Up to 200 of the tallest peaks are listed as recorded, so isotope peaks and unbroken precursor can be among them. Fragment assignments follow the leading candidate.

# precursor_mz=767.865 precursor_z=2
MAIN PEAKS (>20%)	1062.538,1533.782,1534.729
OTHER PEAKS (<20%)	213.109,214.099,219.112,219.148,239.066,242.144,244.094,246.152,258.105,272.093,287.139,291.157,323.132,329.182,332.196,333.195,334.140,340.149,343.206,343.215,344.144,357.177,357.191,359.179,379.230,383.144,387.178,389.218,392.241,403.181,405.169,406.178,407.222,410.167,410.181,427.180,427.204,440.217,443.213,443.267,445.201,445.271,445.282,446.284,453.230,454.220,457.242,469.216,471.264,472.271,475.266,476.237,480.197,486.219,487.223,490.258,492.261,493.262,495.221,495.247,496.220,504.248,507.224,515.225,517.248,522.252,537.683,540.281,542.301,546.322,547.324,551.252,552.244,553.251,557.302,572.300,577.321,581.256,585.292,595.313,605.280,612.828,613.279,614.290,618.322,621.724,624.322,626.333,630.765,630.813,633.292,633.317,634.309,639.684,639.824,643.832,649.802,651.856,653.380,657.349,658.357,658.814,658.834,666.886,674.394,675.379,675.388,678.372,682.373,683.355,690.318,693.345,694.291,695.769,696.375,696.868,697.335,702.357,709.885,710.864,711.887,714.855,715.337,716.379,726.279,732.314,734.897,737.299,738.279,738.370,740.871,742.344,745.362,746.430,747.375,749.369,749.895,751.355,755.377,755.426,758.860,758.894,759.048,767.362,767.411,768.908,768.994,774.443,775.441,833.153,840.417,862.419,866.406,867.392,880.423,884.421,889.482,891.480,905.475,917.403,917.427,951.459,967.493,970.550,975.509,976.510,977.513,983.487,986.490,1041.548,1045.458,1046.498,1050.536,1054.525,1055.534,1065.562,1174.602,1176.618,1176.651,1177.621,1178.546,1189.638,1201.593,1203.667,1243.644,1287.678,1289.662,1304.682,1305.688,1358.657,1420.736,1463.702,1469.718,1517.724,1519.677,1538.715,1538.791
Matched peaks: 219.112: b2, 334.140: b3, 490.258: y4, 552.244: b5, 618.322: y5, 649.802: y11-H2O²⁺, 658.814: y11²⁺, 755.377: y6, 758.860: prec-H2O²⁺, 866.406: y7-H2O, 867.392: y7-NH3, 884.421: y7, 917.403: b8, 983.487: y8, 1054.525: y9, 1055.534: y9 iso1, 1201.593: y10, 1463.702: y12, 1534.729: prec
Possible peptides:
1. AFDFAVEHQSVER, probability 0.99
Modifications: none; Formula: C68H99N19O22; Intensity explained: 33%; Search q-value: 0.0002; Stretches of unproven order: S10-R13

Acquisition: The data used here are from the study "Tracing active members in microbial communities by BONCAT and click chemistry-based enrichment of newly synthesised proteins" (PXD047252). Species listed for the study: Saccharomyces cerevisiae and Escherichia coli str. K-12 substr. W3110. Experimental condition: extract: newly synthesised protein eluate (amino acid-blocked streptavidin beads). The protease here was trypsin. Spectra from Bruker Daltonics timsTOF series.